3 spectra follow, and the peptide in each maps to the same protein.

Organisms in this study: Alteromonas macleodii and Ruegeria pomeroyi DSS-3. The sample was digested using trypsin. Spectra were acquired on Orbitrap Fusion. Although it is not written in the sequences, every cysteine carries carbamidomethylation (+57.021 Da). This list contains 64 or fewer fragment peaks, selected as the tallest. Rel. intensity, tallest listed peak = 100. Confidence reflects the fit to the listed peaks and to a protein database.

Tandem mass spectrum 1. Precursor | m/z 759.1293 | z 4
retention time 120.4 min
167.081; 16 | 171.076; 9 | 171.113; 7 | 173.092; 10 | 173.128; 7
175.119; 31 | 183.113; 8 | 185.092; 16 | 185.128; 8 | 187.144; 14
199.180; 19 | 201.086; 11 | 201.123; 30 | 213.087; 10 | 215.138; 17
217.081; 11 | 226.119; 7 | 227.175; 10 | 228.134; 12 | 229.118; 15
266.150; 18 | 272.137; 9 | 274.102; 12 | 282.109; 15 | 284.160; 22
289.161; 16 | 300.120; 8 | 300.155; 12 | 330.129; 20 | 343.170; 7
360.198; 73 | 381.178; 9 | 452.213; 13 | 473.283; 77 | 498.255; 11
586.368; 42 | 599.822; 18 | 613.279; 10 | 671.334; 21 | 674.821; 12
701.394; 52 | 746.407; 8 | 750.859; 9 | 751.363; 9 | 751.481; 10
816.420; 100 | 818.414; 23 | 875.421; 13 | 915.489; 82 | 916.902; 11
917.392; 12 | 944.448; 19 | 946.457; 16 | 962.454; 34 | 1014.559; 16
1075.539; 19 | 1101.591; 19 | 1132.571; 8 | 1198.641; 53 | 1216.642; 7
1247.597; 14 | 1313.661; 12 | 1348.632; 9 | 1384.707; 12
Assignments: 175.12 (y1) | 289.16 (y2) | 360.20 (y3) | 473.28 (y4) | 586.37 (y5) | 701.39 (y6) | 816.42 (y7) | 915.49 (y8) | 1014.56 (y9) | 1101.59 (y10) | 1198.64 (y11) | 599.82 (y11²⁺) | 1313.66 (y12) | 1384.71 (y13) | 671.33 (b6) | 818.41 (b7) | 875.42 (b8) | 962.45 (b9) | 1075.54 (b10) | 1132.57 (b11) | 1247.60 (b12) | 1348.63 (b13) | 674.82 (b13²⁺) | 272.14 (y2-NH3) | 343.17 (y3-NH3) | 944.45 (b9-H2O) | 167.08 (internal PS-H2O) | 171.11 (internal LG) | 173.09 (internal AE-CO) | 173.13 (internal SL-CO) | 183.11 (internal SL-H2O) | 185.09 (internal PS) | 185.13 (internal IA) | 187.14 (internal TL-CO) | 199.18 (internal LI-CO) | 201.09 (internal AE) | 201.12 (internal SL) | 213.09 (internal DP) | 215.14 (internal TL) | 217.08 (internal DT) | 227.18 (internal LI) | 229.12 (internal DL) | 266.15 (internal PSV-H2O) | 274.10 (internal GDT) | 282.11 (internal DPS-H2O) | 284.16 (internal PSV) | 300.12 (internal DPS) | 300.16 (internal LAD) | 330.13 (internal VDD) | 498.26 (internal PSVVD) | 613.28 (internal PSVVDD)
Candidates, best first:
  KIAENDFGSLGDTSTLADPSVVDDLIANR - 0.99

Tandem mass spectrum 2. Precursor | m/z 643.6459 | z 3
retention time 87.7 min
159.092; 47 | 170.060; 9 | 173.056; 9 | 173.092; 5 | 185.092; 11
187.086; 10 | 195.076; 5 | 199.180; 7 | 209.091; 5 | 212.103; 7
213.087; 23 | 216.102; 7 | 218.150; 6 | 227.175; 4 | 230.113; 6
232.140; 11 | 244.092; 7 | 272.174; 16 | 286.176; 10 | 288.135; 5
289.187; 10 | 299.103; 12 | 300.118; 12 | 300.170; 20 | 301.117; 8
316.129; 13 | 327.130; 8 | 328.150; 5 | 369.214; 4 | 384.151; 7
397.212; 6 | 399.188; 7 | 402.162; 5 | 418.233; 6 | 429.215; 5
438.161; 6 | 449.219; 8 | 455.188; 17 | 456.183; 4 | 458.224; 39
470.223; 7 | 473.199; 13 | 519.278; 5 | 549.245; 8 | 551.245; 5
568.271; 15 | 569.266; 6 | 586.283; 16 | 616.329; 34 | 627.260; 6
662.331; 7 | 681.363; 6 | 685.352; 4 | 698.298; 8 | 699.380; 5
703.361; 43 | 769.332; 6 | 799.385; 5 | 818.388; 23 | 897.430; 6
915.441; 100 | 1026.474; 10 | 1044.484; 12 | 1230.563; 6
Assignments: 218.15 (y2) | 289.19 (y3) | 418.23 (y4) | 519.28 (y5) | 616.33 (y6) | 703.36 (y7) | 818.39 (y8) | 915.44 (y9) | 458.22 (y9²⁺) | 1044.48 (y10) | 1230.56 (y11) | 173.06 (b2) | 301.12 (b3) | 402.16 (b4) | 473.20 (b5) | 586.28 (b6) | 685.35 (y7-H2O) | 897.43 (y9-H2O) | 449.22 (y9-H2O²⁺) | 1026.47 (y10-H2O) | 384.15 (b4-H2O) | 455.19 (b5-H2O) | 568.27 (b6-H2O) | 681.36 (b7-H2O) | 173.09 (internal TA) | 185.09 (internal SP) | 199.18 (internal II-CO) | 212.10 (internal QT-H2O) | 213.09 (internal PD) | 227.18 (internal II) | 230.11 (internal QT) | 244.09 (internal DQ) | 272.17 (internal IW-CO) | 286.18 (internal TAI) | 288.14 (internal WE-CO) | 300.12 (internal PDS) | 300.17 (internal IW) | 316.13 (internal WE) | 328.15 (internal PTE) | 399.19 (internal PTEA) | 429.22 (internal IWE) | 470.22 (internal PTEAA) | 627.26 (internal PDSPTE) | 159.09 (immonium W)
Candidates, best first:
  GDQTAIIWEPDSPTEAAK - 0.99

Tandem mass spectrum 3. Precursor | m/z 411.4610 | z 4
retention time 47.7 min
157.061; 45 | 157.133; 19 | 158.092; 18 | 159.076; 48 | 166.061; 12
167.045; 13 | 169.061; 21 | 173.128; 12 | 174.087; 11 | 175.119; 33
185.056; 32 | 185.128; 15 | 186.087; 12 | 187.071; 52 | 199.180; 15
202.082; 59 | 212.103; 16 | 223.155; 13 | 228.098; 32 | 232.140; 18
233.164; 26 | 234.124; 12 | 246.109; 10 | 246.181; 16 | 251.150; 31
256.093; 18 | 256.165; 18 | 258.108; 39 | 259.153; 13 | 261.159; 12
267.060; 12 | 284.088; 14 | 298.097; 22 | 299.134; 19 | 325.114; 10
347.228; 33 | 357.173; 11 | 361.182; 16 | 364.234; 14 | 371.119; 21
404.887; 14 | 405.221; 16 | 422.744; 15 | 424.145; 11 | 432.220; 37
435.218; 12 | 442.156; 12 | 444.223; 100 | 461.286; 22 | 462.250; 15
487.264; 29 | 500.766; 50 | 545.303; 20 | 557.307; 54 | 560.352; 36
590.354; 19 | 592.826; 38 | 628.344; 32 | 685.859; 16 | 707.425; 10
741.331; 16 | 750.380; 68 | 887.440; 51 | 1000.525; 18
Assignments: 246.18 (y2) | 347.23 (y3) | 590.35 (y5) | 750.38 (y6) | 887.44 (y7) | 444.22 (y7²⁺) | 1000.53 (y8) | 500.77 (y8²⁺) | 557.31 (y9²⁺) | 592.83 (y10²⁺) | 628.34 (y11²⁺) | 685.86 (y12²⁺) | 202.08 (b2) | 435.22 (y7-H2O²⁺) | 185.06 (b2-NH3) | 256.09 (b3-NH3) | 371.12 (b4-NH3) | 442.16 (b5-NH3) | 174.09 (a2) | 157.13 (internal AL-CO) | 158.09 (internal NA-CO) | 159.08 (internal AD-CO) | 185.13 (internal AL) | 186.09 (internal NA) | 187.07 (internal AD) | 223.16 (internal LH-CO) | 251.15 (internal LH) | 256.17 (internal AAL) | 258.11 (internal ADA) | 298.10 (internal HC) | 364.23 (internal LLH)
Candidates, best first:
  SNADAALLHCKDTVK - 0.99

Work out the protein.
Acetyl-coenzyme A synthetase (acs, Q5LSF5, Ruegeria pomeroyi).

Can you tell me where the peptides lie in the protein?
GDQTAIIWEPDSPTEAAK (95-112), SNADAALLHCKDTVK (206-220), KIAENDFGSLGDTSTLADPSVVDDLIANR (623-651).

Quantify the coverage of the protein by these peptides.
9% of the sequence (62 out of 654 residues).